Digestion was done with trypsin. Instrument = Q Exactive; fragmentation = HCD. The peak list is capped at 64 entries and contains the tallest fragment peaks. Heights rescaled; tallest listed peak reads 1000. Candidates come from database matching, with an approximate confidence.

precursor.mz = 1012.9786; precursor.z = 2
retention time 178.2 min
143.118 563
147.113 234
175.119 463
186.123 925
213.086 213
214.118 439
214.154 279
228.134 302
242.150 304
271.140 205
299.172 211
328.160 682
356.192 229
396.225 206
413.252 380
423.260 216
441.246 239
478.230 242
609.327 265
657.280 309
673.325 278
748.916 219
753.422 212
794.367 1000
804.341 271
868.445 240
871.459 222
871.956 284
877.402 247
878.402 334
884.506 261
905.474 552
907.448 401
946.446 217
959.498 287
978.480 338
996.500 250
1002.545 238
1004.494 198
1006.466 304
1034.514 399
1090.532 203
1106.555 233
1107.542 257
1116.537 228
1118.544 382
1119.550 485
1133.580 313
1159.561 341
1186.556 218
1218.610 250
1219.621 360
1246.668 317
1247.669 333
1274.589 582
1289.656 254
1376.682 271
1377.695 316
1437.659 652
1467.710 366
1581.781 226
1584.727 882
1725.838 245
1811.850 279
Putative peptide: (cam)-GVGGIFYDYQDSSGVLYK
Confidence: 0.75
Alternative assignments: something else, 0.25
Measured neutral mass: 2023.943 Da
Fragment annotation:
143.118 563 "n/a"
147.113 234 "y1+"
175.119 463 "n/a"
186.123 925 "a2+"
213.086 213 "n/a"
214.118 439 "b2+"
214.154 279 "n/a"
228.134 302 "internal GGI"
242.150 304 "n/a"
271.140 205 "b3+"
299.172 211 "n/a"
328.160 682 "b4+"
356.192 229 "n/a"
396.225 206 "n/a"
413.252 380 "a5+"
423.260 216 "y3+"
441.246 239 "b5+"
478.230 242 "n/a"
609.327 265 "n/a"
657.280 309 "n/a"
673.325 278 "n/a"
748.916 219 "n/a"
753.422 212 "n/a"
794.367 1000 "n/a"
804.341 271 "n/a"
868.445 240 "y8+"
871.459 222 "n/a"
871.956 284 "n/a"
877.402 247 "n/a"
878.402 334 "n/a"
884.506 261 "n/a"
905.474 552 "n/a"
907.448 401 "n/a"
946.446 217 "n/a"
959.498 287 "n/a"
978.480 338 "n/a"
996.500 250 "y9+"
1002.545 238 "n/a"
1004.494 198 "n/a"
1006.466 304 "n/a"
1034.514 399 "n/a"
1090.532 203 "n/a"
1106.555 233 "n/a"
1107.542 257 "n/a"
1116.537 228 "n/a"
1118.544 382 "n/a"
1119.550 485 "n/a"
1133.580 313 "n/a"
1159.561 341 "y10+"
1186.556 218 "n/a"
1218.610 250 "n/a"
1219.621 360 "n/a"
1246.668 317 "n/a"
1247.669 333 "n/a"
1274.589 582 "y11+"
1289.656 254 "n/a"
1376.682 271 "n/a"
1377.695 316 "n/a"
1437.659 652 "y12+"
1467.710 366 "n/a"
1581.781 226 "n/a"
1584.727 882 "y13+"
1725.838 245 "n/a"
1811.850 279 "y16+"